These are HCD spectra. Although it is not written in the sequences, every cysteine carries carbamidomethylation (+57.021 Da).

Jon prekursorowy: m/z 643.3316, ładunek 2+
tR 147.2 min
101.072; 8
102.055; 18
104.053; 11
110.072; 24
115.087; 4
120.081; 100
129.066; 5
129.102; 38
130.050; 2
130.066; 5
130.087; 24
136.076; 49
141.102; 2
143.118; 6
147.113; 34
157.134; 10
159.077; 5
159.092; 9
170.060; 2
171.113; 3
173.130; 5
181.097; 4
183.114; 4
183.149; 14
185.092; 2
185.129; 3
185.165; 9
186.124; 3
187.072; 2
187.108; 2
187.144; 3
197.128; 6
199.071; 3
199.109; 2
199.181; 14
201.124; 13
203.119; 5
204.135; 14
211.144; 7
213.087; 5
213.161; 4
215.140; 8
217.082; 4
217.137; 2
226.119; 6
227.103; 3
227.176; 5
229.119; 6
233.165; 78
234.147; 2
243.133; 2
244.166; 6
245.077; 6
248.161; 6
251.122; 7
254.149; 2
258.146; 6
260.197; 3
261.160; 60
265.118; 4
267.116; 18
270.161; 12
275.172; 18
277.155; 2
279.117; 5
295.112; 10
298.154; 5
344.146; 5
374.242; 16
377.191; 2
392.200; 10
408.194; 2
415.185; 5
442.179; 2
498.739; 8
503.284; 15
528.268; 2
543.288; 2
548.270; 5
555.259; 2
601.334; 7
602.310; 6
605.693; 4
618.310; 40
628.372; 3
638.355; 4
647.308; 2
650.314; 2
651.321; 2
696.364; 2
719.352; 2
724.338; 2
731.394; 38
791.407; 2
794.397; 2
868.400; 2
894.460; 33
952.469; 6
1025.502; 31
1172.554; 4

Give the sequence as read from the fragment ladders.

For precursor m/z 643.3316 and charge 2+: neutral mass 1284.649 Da.

Here is the y series, read from the C-terminus and starting from water plus a proton (19.018):
y1 147.113: +128.095 = K
y2 204.135: +57.022 = G
y3 275.172: +71.037 = A
y4 374.242: +99.070 = V
y5 503.284: +129.042 = E
y6 618.310: +115.026 = perhaps D
y7 731.394: +113.084 = L/I
y8 894.460: +163.066 = Y
y9 1025.502: +131.042 = M
y10 1172.554: +147.052 = F
End of the y ladder to MH+: 113.10 = L/I

b series read N-terminus first; origin at a proton (1.007):
b2 261.160: +260.153 = a gap that may be F + L/I (this step gives no order)
b3 392.200: +131.040 = M
b4 555.259: +163.059 = Y

From these steps alone: LFMYL(115.026 Da)EVAGK. Read L as L or I.

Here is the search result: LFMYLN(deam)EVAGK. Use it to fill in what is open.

- N(deam): calculated 115.027, observed 115.026
Total: 1284.642 Da calculated, 1284.649 Da from the precursor.

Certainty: 99%
Fragment annotation: 101.07 (int. AG-CO), 102.06 (imm. E), 104.05 (imm. M), 120.08 (imm. F), 129.07 (int. AG), 129.10 (y1-H2O), 130.09 (y1-NH3), 136.08 (imm. Y), 143.12 (int. VA-CO), 147.11 (y1), 171.11 (int. VA), 186.12 (y2-H2O), 187.11 (y2-NH3), 201.12 (int. LN(deam)-CO), 204.14 (y2), 217.08 (int. N(deam)E-CO), 229.12 (int. LN(deam)), 233.17 (a2), 245.08 (int. N(deam)E), 251.12 (int. FM-CO), 258.15 (y3-NH3), 261.16 (b2), 267.12 (int. MY-CO), 275.17 (y3), 277.16 (int. YL), 279.12 (int. FM), 295.11 (int. MY), 344.15 (int. N(deam)EV), 374.24 (y4), 392.20 (b3), 408.19 (int. MYL), 415.19 (int. N(deam)EVA), 442.18 (int. FMY), 503.28 (y5), 555.26 (b4), 618.31 (y6), 731.39 (y7), 894.46 (y8), 1025.50 (y9), 1172.55 (y10)